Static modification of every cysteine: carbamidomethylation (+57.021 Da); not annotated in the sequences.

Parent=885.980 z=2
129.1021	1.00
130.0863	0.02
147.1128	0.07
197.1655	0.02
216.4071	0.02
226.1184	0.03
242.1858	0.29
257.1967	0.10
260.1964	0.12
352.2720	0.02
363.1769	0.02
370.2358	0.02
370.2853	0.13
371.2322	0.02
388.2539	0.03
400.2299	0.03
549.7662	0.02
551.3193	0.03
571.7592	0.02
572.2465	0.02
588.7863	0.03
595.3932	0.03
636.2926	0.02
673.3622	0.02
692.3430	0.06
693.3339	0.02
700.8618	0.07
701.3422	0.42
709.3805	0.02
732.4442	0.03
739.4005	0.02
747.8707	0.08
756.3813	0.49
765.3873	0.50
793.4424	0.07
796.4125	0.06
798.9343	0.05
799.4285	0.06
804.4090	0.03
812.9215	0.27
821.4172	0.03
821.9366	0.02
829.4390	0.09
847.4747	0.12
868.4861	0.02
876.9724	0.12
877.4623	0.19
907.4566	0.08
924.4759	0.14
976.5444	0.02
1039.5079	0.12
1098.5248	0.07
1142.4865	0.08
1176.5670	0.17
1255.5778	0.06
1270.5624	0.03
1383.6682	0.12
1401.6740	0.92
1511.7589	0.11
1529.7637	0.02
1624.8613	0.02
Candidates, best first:
* IKKPQHDQSGTYQIK 99%
Modifications: none | Chemical formula: C78H127N23O24 | Monoisotopic mass: 1769.9424 Da | Bonds covered: 12 of 14 | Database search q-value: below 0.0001 | Observed mass: 1769.945 Da
Explained peaks: 147.1128 = y_1; 260.1964 = y_2; 388.2539 = y_3; 551.3193 = y_4; 709.3805 = y_6; 796.4125 = y_7; 924.4759 = y_8; 1039.5079 = y_9; 1176.5670 = y_10; 588.7863 = y_10++; 1401.6740 = y_12; 701.3422 = y_12++; 1529.7637 = y_13; 765.3873 = y_13++; 829.4390 = y_14++; 242.1858 = b_2; 370.2853 = b_3; 595.3932 = b_5; 732.4442 = b_6; 847.4747 = b_7; 692.3430 = b_12++; 1511.7589 = b_13; 756.3813 = b_13++; 1624.8613 = b_14; 812.9215 = b_14++; 129.1021 = y_1-H2O; 130.0863 = y_1-NH3; 371.2322 = y_3-NH3; 907.4566 = y_8-NH3; 1383.6682 = y_12-H2O; 352.2720 = b_3-H2O; 747.8707 = b_13-NH3++; 804.4090 = b_14-NH3++; 876.9724 = precursor-H2O++; 877.4623 = precursor-NH3++; 226.1184 = int(PQ); 257.1967 = int(KK); 363.1769 = int(PQH)

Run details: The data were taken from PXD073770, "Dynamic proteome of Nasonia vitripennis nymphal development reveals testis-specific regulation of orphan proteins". Origin (species): Nasonia vitripennis. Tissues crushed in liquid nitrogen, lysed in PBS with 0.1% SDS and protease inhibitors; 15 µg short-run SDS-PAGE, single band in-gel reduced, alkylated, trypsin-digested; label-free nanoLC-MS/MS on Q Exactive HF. Digested with trypsin. For these measurements the instrument was Q Exactive HF.